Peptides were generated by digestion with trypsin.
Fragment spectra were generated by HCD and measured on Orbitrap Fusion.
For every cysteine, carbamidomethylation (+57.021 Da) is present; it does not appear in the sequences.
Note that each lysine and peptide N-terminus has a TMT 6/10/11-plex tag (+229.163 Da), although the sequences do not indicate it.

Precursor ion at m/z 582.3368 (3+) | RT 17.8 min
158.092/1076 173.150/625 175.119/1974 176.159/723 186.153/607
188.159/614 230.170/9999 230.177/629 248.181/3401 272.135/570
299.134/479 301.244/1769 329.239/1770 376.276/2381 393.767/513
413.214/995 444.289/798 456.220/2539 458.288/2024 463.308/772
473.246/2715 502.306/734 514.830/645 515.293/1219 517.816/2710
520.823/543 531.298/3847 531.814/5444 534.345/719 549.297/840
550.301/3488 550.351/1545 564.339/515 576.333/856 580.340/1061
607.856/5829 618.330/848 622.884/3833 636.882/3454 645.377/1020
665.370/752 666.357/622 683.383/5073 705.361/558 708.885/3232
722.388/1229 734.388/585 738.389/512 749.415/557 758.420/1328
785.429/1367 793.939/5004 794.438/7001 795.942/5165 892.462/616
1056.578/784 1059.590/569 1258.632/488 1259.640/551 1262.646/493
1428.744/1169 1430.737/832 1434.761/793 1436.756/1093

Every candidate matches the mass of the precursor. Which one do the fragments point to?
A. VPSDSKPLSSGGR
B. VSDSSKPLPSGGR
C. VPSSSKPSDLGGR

Candidate B. Counting the matched b and y ions gives 3 for A, 15 for B and 3 for C.

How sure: 99%
Annotated peaks: 158.092 y1-NH3; 175.119 y1; 230.170 whole tag; 272.135 y3-NH3; 299.134 int(PSGG); 301.244 a1; 329.239 b1; 456.220 y5-NH3; 473.246 y5; 520.823 y8(2+); 531.298 b3; 531.814 b6(2+); 564.339 y9(2+); 576.333 precursor-H2O(3+); 580.340 b7(2+); 607.856 y10(2+); 618.330 b4; 636.882 b8(2+); 665.370 y11(2+); 666.357 y7-NH3; 683.383 y7; 705.361 b5; 708.885 y12(2+)